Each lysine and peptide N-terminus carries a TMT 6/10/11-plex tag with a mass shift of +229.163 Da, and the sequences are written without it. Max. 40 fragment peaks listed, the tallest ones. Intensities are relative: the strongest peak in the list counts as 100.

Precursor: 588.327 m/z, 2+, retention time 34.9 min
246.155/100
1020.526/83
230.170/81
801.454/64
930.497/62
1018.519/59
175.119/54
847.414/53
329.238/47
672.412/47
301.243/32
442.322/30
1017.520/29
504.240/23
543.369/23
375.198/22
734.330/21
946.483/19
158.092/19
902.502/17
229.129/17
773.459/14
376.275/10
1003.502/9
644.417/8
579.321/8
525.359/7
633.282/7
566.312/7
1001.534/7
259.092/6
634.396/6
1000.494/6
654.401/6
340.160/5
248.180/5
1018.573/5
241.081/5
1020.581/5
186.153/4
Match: VLTEEEAR [99%]
Modified residues: only the fixed ones
Formula: C47[13C]4H87N12[15N]O18
Calculated mass: 1174.6397 Da
Matched intensity: 75%
Bonds covered: 7 of 7
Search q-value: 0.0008
From protein: Nuak family kinase, isoform M (Nuak, A0A6H2EG35)
Protein positions: 164-171
Observed mass: 1174.639 Da
Residues the ladder does not order: none
Ions assigned:
246.155/100 y2
1020.526/83 none
230.170/81 intact tag
801.454/64 b5
930.497/62 b6
1018.519/59 none
175.119/54 y1
847.414/53 y7
329.238/47 b1
672.412/47 b4
301.243/32 a1
442.322/30 b2
1017.520/29 none
504.240/23 y4
543.369/23 b3
375.198/22 y3
734.330/21 y6
946.483/19 none
158.092/19 y1-NH3
902.502/17 a6
229.129/17 y2-NH3
773.459/14 a5
376.275/10 none
1003.502/9 none
644.417/8 a4
579.321/8 precursor-H2O++
525.359/7 b3-H2O
633.282/7 y5
566.312/7 none
1001.534/7 b7
259.092/6 internal EE
634.396/6 none
1000.494/6 none
654.401/6 b4-H2O
340.160/5 none
248.180/5 none
1018.573/5 none
241.081/5 internal EE-H2O
1020.581/5 none
186.153/4 none

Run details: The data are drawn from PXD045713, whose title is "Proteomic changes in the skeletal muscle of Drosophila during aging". In terms of species, the sample is from Drosophila melanogaster. Sample details: run type: fraction series; strain: w1118; material: thorax (skeletal muscle), male; mixed conditions: age 1 week and 8 weeks; fraction: 3. The proteins had been digested by trypsin. Instrument: Orbitrap Fusion; fragmentation: HCD.